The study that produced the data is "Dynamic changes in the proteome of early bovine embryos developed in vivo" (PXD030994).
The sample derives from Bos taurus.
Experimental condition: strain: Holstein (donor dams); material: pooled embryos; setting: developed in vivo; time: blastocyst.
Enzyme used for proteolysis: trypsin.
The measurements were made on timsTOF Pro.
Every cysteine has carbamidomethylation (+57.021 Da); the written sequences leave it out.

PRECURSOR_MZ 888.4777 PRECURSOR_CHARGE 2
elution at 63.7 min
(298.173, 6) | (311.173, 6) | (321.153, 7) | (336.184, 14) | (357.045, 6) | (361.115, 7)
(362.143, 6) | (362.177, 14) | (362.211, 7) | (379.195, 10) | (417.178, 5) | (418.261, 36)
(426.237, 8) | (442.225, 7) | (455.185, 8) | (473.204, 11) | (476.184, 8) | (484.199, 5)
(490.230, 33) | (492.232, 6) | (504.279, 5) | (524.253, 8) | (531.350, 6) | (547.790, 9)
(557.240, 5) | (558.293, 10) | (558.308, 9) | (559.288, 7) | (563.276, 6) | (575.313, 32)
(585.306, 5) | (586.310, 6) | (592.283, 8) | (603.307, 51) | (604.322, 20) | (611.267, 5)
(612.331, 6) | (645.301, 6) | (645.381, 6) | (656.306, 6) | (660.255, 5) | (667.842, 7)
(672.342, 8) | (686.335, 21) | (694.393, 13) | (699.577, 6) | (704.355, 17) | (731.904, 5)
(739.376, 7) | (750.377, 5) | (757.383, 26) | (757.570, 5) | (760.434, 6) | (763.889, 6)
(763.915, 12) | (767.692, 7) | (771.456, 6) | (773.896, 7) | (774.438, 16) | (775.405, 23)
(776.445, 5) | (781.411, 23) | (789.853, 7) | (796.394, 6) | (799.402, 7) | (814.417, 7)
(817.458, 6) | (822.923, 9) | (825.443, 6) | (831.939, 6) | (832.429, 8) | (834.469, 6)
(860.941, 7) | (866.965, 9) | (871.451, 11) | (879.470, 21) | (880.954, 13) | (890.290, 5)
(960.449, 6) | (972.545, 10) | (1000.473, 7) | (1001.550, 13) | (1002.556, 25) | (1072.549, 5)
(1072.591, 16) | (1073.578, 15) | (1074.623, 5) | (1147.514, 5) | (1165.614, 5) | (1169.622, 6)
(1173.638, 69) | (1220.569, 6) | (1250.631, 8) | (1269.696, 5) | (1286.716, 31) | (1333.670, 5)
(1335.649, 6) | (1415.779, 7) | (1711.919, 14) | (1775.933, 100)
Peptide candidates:
1) LTM[+15.9949]QITALNENLGTIK: 99%
PTMs: oxidation on M3
Molecular formula: C76H134N20O26S
Mass error: -5.1 ppm
Explained intensity: 48%
Backbone bonds with an ion: 11 of 15
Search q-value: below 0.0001
Neutral mass: 1774.941 Da
Peaks accounted for:
298.173 → b3-CH4SO
362.177 → b3
418.261 → y4
473.204 → b4-NH3
490.230 → b4
531.350 → y5
585.306 → b5-H2O
603.307 → b5
645.381 → y6
704.355 → b6
757.383 → b7-H2O
774.438 → y7
775.405 → b7
781.411 → y14++
822.923 → y15-H2O++
831.939 → y15++
871.451 → b8-NH3
879.470 → parent-H2O++
1001.550 → y9
1072.591 → y10
1173.638 → y11
1269.696 → y12-NH3
1286.716 → y12
1775.933 → parent